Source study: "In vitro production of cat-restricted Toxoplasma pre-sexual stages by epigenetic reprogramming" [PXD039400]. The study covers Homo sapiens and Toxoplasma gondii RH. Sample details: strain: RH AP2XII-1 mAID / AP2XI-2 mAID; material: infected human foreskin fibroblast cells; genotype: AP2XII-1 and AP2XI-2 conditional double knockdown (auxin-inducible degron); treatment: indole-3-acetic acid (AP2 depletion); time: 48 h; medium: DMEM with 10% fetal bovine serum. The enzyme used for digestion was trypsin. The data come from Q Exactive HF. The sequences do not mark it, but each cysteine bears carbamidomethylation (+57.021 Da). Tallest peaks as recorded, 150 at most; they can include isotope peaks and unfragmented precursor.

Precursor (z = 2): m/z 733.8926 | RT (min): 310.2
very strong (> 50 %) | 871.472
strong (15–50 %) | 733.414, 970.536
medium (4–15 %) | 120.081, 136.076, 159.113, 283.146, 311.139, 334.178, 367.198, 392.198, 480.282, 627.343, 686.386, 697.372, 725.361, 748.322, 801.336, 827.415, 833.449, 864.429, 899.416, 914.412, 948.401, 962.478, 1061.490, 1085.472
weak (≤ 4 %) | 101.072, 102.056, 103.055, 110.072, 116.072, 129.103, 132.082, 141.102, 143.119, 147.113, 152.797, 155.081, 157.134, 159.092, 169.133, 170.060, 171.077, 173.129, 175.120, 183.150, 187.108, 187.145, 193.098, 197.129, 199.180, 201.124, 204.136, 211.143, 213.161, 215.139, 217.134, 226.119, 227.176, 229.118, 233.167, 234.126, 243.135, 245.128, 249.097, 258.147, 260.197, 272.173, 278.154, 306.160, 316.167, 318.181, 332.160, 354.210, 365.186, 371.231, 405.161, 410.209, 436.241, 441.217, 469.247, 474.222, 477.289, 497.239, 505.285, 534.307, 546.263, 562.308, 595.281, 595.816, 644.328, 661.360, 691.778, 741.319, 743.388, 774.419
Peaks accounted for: 147.113 -> y(1) +K, 367.198 -> y(3) +GY, 480.282 -> y(4) +L, 774.419 -> y(6) +FF, 871.472 -> y(7) +P, 436.241 -> y(7)^2, 970.536 -> y(8) +V, 187.108 -> b(2) +SV, 334.178 -> b(3) +F, 497.239 -> b(4) +Y, 129.103 -> y(1)-H2O, 316.167 -> b(3)-H2O, 159.113 -> a(2), 469.247 -> a(4), 169.133 -> int(VP-CO), 197.129 -> int(VP), 217.134 -> int(PF-CO), 245.128 -> int(PF), 283.146 -> int(FY-CO), 311.139 -> int(FY), 318.181 -> int(FLG), 392.198 -> int(PFF), 410.209 -> int(VFY), 725.361 -> int(PFFLGY), 120.081 -> immonium F, 136.076 -> immonium Y
Proposed peptides:
1. SVFYVPFFLGYK 99%
Modified residues: none | Chemical formula: C77H103N13O16 | Share of listed intensity explained: 53% | Bond coverage: 8 of 11 | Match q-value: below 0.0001 | Protein match: Adenosine transporter (BN1205_104230, A0A0F7USU4) | Species: Toxoplasma gondii | Neutral mass: 1465.771 Da